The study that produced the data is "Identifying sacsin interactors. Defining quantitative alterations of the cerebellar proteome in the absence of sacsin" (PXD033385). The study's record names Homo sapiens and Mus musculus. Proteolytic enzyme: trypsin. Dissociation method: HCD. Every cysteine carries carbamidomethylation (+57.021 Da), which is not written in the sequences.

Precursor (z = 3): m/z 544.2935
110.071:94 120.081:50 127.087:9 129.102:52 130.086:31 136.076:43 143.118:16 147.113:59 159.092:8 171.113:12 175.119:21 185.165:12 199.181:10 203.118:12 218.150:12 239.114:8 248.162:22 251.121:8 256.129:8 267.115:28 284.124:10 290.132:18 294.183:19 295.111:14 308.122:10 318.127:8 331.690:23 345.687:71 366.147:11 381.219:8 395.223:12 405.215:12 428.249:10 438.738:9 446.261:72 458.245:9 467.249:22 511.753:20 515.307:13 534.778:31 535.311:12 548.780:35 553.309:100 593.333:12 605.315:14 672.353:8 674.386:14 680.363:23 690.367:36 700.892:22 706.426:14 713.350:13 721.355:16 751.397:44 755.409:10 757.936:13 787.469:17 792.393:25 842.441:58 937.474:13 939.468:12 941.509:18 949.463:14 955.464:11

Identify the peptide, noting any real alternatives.
* RLPADHVSGYLQFK	99%

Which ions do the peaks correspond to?
110.071 [imm. H], 120.081 [imm. F], 127.087 [b2-17(2+)], 129.102 [y1-18], 130.086 [y1-17], 136.076 [imm. Y], 147.113 [y1], 175.119 [b3-18(2+)], 284.124 [int. PAD], 294.183 [y2], 308.122 [int. SGY], 345.687 [b6(2+)], 395.223 [b7(2+)], 405.215 [y3-17], 438.738 [b8(2+)], 458.245 [b9-18(2+)], 467.249 [b9(2+)], 548.780 [b10(2+)], 553.309 [b5], 672.353 [b6-18], 690.367 [b6], 755.409 [y6], 842.441 [y7], 941.509 [y8]

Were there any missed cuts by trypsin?
1 missed, following R1.

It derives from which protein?
E3 ubiquitin-protein ligase HECW2 (HECW2, Q9P2P5, Homo sapiens), residues 306 to 319; the same sequence is also encoded elsewhere (other genes: 1).

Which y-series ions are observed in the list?
y1, y2, y6, y7 and y8.